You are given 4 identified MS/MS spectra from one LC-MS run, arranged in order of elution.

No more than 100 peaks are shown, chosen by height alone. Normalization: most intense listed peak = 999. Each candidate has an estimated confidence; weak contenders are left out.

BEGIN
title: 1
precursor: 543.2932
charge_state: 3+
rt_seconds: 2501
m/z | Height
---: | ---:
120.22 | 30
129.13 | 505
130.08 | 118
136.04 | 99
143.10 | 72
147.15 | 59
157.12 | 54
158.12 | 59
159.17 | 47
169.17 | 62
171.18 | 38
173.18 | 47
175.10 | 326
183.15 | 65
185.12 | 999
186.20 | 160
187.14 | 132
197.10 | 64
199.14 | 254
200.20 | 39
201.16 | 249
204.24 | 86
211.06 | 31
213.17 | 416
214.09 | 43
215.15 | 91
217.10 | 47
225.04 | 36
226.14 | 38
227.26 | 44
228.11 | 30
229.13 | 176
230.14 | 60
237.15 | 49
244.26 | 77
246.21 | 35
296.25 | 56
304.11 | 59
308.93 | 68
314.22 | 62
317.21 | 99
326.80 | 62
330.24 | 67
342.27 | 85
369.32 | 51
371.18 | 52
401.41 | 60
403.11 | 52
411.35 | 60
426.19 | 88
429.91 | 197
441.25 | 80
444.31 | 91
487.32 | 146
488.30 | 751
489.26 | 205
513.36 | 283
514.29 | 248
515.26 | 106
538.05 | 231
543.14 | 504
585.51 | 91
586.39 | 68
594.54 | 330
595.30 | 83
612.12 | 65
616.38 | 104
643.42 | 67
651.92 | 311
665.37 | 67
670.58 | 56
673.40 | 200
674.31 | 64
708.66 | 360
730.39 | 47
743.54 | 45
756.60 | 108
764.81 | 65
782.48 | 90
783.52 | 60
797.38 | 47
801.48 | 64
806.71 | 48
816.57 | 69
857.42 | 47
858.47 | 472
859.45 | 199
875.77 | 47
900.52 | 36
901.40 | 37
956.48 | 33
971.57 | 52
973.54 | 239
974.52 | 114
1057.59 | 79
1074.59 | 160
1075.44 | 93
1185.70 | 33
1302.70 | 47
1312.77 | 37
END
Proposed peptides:
  IVLDLTDGQGKPSER (confidence 0.99)
Mass error: +0.0 ppm
Backbone bonds with an ion: 12 of 14
Protein match: Aminopeptidase N (MSMEI_4573, I7FI17)
Protein positions: 25-39
Neutral mass: 1626.858 Da
Stretches of unproven order: I1-V2, P12-S13
Fragment ions: 175.10 y1, 304.11 y2, 488.30 y4, 616.38 y5, 673.40 y6, 801.48 y7, 401.41 y7²⁺, 858.47 y8, 429.91 y8²⁺, 973.54 y9, 487.32 y9²⁺, 1074.59 y10, 538.05 y10²⁺, 594.54 y11²⁺, 1302.70 y12, 651.92 y12²⁺, 708.66 y13²⁺, 213.17 b2, 441.25 b4, 157.12 y1-H2O, 158.12 y1-NH3, 956.48 y9-NH3, 585.51 y11-H2O²⁺, 185.12 a2, 489.26 y4 M+1, 674.31 y6 M+1, 859.45 y8 M+1, 974.52 y9 M+1, 1075.44 y10 M+1

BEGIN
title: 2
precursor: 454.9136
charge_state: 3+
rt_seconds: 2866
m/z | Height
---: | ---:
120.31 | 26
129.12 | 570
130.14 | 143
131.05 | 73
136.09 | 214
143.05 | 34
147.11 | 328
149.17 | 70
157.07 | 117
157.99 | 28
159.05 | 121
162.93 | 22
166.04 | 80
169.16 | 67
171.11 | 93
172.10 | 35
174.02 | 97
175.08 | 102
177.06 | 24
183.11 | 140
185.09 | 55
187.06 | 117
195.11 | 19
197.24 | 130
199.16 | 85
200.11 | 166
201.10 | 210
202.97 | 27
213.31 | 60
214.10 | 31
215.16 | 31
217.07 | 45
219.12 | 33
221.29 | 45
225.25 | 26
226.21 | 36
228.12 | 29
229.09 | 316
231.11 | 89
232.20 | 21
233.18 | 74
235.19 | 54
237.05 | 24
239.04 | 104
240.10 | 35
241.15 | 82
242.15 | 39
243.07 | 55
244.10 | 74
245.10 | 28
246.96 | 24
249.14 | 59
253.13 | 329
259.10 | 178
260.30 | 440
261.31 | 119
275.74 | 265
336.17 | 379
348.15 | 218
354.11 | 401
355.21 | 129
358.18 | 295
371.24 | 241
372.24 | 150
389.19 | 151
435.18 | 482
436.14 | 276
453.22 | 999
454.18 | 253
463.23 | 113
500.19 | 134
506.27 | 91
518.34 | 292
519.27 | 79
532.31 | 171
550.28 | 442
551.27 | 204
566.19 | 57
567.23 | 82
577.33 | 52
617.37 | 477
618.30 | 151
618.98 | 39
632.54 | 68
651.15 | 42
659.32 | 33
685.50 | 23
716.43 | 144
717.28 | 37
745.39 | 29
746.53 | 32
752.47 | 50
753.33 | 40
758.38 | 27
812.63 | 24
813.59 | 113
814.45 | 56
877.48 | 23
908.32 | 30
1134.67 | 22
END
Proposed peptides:
  DHTVPPVVEELK (confidence 0.99)
Mass error: -0.1 ppm
Backbone bonds with an ion: 9 of 11
Neutral mass: 1361.719 Da
Stretches of unproven order: D1-H2, V4-P5
Fragment ions: 147.11 y1, 260.30 y2, 389.19 y3, 195.11 y3²⁺, 518.34 y4, 617.37 y5, 716.43 y6, 813.59 y7, 253.13 b2, 354.11 b3, 550.28 b5, 275.74 b5²⁺, 746.53 b7, 129.12 y1-H2O, 235.19 b2-H2O, 336.17 b3-H2O, 435.18 b4-H2O, 532.31 b5-H2O, 355.21 b3 M+1, 519.27 y4 M+1, 551.27 b5 M+1, 618.30 y5 M+1, 717.28 y6 M+1, 814.45 y7 M+1

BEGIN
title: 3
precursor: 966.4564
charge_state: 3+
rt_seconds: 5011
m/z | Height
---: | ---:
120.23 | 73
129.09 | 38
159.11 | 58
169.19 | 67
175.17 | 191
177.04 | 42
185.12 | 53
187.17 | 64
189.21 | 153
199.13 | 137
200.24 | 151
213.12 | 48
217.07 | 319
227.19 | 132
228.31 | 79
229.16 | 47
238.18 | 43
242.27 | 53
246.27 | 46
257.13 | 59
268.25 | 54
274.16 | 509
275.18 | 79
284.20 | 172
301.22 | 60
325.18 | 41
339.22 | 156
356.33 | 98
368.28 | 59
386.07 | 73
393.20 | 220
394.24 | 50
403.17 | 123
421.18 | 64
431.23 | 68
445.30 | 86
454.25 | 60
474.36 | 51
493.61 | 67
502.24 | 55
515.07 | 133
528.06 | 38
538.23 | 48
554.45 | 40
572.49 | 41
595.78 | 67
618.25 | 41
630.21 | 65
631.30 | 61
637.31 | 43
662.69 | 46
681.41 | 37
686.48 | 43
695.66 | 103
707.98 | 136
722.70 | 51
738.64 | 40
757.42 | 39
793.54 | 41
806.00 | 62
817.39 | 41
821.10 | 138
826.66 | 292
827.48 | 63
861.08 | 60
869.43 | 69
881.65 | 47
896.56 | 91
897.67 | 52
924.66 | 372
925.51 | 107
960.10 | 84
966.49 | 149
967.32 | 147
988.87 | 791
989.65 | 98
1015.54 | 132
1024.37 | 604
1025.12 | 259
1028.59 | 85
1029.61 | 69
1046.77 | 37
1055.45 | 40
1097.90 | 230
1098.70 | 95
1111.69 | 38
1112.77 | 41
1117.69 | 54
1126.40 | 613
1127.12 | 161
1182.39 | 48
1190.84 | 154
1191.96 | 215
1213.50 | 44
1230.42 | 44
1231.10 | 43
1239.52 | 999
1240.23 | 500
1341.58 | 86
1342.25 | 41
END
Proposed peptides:
  SEGFPEGFAGAGSGSLSSEDAAELEALRR (confidence 0.99)
Mass error: -0.0 ppm
Backbone bonds with an ion: 14 of 28
Protein match: Proteasome-associated ATPase (mpa, A0QZ54)
Protein positions: 7-35
Neutral mass: 2896.347 Da
Stretches of unproven order: S1-E2, G12-D20, A21-E23, L24-E25, A26-R28
Fragment ions: 175.17 y1, 757.42 y6, 1028.59 y9, 924.66 y18²⁺, 960.10 y19²⁺, 988.87 y20²⁺, 1024.37 y21²⁺, 1097.90 y22²⁺, 1126.40 y23²⁺, 1190.84 y24²⁺, 1239.52 y25²⁺, 826.66 y25³⁺, 217.07 b2, 274.16 b3, 421.18 b4, 1191.96 b25²⁺, 199.13 b2-H2O, 403.17 b4-H2O, 189.21 a2, 393.20 a4, 1341.58 y27²⁺ or y12-H2O, 120.23 immonium F, 1029.61 y9 M+1

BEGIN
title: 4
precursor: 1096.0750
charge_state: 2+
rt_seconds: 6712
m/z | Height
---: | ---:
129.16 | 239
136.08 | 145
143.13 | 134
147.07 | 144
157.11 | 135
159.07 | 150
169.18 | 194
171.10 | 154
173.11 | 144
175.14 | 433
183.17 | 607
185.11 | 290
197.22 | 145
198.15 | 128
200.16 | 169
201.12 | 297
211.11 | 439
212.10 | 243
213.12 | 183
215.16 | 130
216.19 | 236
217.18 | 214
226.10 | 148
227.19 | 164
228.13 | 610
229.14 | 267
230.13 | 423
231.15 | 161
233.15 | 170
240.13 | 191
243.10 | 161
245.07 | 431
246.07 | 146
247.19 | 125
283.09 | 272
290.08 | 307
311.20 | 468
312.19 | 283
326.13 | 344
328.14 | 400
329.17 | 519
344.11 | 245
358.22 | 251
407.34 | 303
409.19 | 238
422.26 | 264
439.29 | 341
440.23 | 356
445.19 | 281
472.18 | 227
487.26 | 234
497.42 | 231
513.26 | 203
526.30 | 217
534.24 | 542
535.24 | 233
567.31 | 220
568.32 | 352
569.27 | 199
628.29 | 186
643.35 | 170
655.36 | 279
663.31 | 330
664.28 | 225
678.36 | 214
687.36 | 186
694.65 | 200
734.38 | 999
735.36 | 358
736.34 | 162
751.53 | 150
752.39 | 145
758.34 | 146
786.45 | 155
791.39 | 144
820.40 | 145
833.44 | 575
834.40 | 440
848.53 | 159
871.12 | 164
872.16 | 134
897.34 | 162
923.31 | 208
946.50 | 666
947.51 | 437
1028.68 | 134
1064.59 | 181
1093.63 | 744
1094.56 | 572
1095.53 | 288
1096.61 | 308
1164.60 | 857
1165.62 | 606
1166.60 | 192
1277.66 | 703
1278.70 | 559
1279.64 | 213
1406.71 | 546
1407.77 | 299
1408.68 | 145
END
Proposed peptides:
  LNTQQSLELAFLVAEMLRD (confidence 0.99)
Mass error: -0.0 ppm
Backbone bonds with an ion: 12 of 18
Protein match: Phospho-2-dehydro-3-deoxyheptonate aldolase AroG (aroG, A0R033)
Protein positions: 446-464
Neutral mass: 2190.135 Da
Stretches of unproven order: L1-N2, Q4-L7, M16-L17, R18-D19
Fragment ions: 290.08 y2, 534.24 y4, 663.31 y5, 734.38 y6, 833.44 y7, 946.50 y8, 1093.63 y9, 1164.60 y10, 1277.66 y11, 1406.71 y12, 228.13 b2, 329.17 b3, 211.11 b2-NH3, 311.20 b3-H2O, 439.29 b4-H2O, 440.23 b4-NH3, 567.31 b5-H2O, 568.32 b5-NH3, 655.36 b6-NH3, 897.34 b8-NH3, 200.16 a2, 535.24 y4 M+1, 735.36 y6 M+1, 947.51 y8 M+1, 1094.56 y9 M+1, 1165.62 y10 M+1, 1278.70 y11 M+1, 1407.77 y12 M+1

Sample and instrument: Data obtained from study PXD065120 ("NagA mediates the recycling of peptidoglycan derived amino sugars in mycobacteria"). Sample organism: Mycolicibacterium smegmatis. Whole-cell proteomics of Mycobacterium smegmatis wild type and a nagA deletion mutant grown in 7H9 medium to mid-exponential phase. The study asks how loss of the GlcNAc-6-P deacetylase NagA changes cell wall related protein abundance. Sample details: material: whole cells; medium: Middlebrook 7H9; time: mid-exponential phase (OD600 0.8); genotype: wild type. Digestion enzyme: trypsin. MS used: Orbitrap Fusion. Fragments were measured at unit resolution, so match them within 0.5 m/z.